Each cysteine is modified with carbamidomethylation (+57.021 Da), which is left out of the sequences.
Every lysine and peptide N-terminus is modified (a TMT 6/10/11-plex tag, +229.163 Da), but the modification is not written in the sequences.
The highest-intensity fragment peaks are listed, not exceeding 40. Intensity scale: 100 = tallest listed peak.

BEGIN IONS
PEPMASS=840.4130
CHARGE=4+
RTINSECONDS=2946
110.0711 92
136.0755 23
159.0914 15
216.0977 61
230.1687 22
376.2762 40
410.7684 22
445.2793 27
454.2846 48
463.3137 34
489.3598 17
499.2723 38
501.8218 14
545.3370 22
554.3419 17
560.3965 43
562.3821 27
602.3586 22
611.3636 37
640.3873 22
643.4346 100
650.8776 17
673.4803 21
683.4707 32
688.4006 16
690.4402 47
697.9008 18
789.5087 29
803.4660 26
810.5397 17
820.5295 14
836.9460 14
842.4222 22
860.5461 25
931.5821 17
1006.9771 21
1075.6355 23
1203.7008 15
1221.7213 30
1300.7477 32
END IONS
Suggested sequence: GPN(deam)GASAGVAAQHSQCFAAWYGHCPGLK
Est. probability: 0.85
Alternatives: none of these - 0.15
PTMs: deamidation on N3 | Backbone bonds with an ion: 7 of 27 | Protein: Pyruvate dehydrogenase E1 component subunit beta, mitochondrial (Pdhb, Q9D051) | Position in protein: 146-173 | Protein's organism: Mus musculus | Order taken from the database: G1-N3, G4-G8, V9-A19, W20-H23, P25-G26
Peak annotations:
- 643.4346: y4
- 110.0711: immonium H
- 216.0977: internal GAS
- 376.2762: y1
- 499.2723: b3
- 803.4660: y5
- 136.0755: immonium Y
- 230.1687: tag ion
- 842.4222: b8
- 1006.9771: b19^2
- 489.3598: y2
- 159.0914: immonium W

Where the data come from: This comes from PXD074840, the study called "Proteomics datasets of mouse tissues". The biological material was derived from Mus musculus. Recorded for this sample: strain: C57BL/6N; sex: male and female mixed in TMT set. Digested with trypsin. Measured on Orbitrap Exploris 240 (HCD).